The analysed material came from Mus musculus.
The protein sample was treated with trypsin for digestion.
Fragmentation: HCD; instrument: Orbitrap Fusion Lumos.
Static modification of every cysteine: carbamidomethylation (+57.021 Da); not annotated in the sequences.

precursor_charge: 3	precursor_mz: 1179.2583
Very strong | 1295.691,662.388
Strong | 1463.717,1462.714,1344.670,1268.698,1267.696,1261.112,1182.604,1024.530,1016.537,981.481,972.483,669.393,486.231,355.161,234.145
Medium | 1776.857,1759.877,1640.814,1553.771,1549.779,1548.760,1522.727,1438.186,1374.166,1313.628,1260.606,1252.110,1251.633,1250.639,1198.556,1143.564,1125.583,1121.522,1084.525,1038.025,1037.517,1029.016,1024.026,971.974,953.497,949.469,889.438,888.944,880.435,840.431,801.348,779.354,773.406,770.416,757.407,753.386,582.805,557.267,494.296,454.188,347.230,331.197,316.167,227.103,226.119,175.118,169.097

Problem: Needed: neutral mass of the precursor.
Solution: 3534.753 Da [(m/z − 1.00728) × 3].

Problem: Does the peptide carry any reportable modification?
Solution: No, there is none to report.

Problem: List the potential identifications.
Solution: DRVDAPVSLATGIPCSHPSIPDSFPEQPAFLSK
ID confidence: high
Could also be: n/a

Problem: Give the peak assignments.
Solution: {"b13": 1295.691, "y6": 662.388, "b4": 486.231, "a13 13C": 1268.698, "y13 13C": 1463.717, "a13": 1267.696, "y13": 1462.714, "y9": 1016.537, "b12": 1182.604, "b24(2+) 13C": 1261.112, "y2": 234.145, "b19-H2O(2+) 13C": 972.483, "PEQ internal": 355.161, "b10": 1024.530, "b20(2+) 13C": 1038.025, "b17": 1776.857, "b20-NH3(2+)": 1029.016, "AP internal": 169.097, "y11 13C": 1251.633, "PAF internal": 316.167, "y4": 494.296, "b17(2+) 13C": 889.438, "y16": 1759.877, "y3": 347.230, "y16(2+)": 880.435, "b20(2+)": 1037.517, "b12-H2O(2+)": 582.805, "b5": 557.267, "b24(2+)": 1260.606, "QP internal": 226.119, "b8": 840.431, "y7-NH3": 773.406, "b17(2+)": 888.944, "b24-NH3(2+)": 1252.110, "b9": 953.497, "y11": 1250.639, "b19-H2O(2+)": 971.974, "PE internal": 227.103, "b11": 1125.583, "b7": 753.386, "b22(2+)": 1143.564}